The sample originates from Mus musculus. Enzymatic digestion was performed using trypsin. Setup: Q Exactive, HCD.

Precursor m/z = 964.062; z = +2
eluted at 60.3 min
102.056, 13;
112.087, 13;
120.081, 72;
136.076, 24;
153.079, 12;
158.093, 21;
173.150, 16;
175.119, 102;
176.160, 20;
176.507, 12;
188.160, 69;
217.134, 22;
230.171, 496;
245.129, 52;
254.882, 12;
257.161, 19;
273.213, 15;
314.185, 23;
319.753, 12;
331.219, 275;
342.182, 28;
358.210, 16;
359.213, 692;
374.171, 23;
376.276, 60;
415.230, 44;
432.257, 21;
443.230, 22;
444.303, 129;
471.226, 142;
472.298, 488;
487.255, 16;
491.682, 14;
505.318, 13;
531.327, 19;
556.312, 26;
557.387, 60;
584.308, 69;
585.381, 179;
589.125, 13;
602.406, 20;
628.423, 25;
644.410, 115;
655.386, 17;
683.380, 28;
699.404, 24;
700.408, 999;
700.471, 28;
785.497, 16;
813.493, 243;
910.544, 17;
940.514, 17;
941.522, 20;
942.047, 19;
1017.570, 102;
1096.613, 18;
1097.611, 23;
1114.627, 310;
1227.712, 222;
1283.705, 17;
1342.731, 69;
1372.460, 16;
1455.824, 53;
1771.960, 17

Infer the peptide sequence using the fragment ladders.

The precursor at m/z 964.062 with charge 2+ has a neutral mass of 1926.109 Da.

Beginning at water plus a proton (19.018), read the y ions from the C-terminus:
y1 175.119: +156.101 = R
y ion 432.257: +257.138 = a gap (could be R + T, in either order)
y ion 531.327: +99.070 = V
y ion 644.410: +113.083 = L/I
y ion 1017.570: +373.160 = a gap, not read here
y ion 1114.627: +97.057 = P
y ion 1227.712: +113.085 = L/I
y ion 1342.731: +115.019 = D
y ion 1455.824: +113.093 = L/I
How far from the last y ion to MH+? 471.29 = a gap (could be E + L/I, after taking off the terminal +229.16, in either order)

Reading the b ions from the N-terminus, with a proton (1.007) as the start:
b1 359.213: +358.206 = E with the terminal +229.16
b2 472.298: +113.085 = L/I
b3 585.381: +113.083 = L/I
b4 700.408: +115.027 = D
b5 813.493: +113.085 = L/I
b6 910.544: +97.051 = P
b ion 1283.705: +373.161 = a gap, not read here

These steps get as far as [+229.1629]-ELLDLP[373.161]LV[257.138]R, leaving the gaps open. L is written for L/I.

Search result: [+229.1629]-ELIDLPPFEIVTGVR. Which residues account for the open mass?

Gap 373.161 -> PFE (373.164)
Gap 257.138 -> TGV (257.138)
Calculated mass 1926.103 Da; observed 1926.109 Da.

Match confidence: 0.99
Ions assigned: y1+ = 175.119, y4+ = 432.257, y5+ = 531.327, y6+ = 644.410, y9+ = 1017.570, y10+ = 1114.627, y11+ = 1227.712, y12+ = 1342.731, y13+ = 1455.824, b1+ = 359.213, b2+ = 472.298, b3+ = 585.381, b4+ = 700.408, b5+ = 813.493, b6+ = 910.544, b9+ = 1283.705, y1-NH3+ = 158.093, y2-NH3+ = 257.161, y3-NH3+ = 314.185, y4-NH3+ = 415.230, y10-H2O+ = 1096.613, a1+ = 331.219, a2+ = 444.303, a3+ = 557.387, a5+ = 785.497, internal-PF-CO = 217.134, internal-PF = 245.129, internal-PPF = 342.182, internal-PFE = 374.171, internal-PPFE = 471.226, internal-PFEI = 487.255, internal-PPFEI = 584.308, internal-PPFEIV = 683.380, E immonium = 102.056, R-NH3 immonium = 112.087, F immonium = 120.081, intact tag = 230.171, y10-H2O+ isotope = 1097.611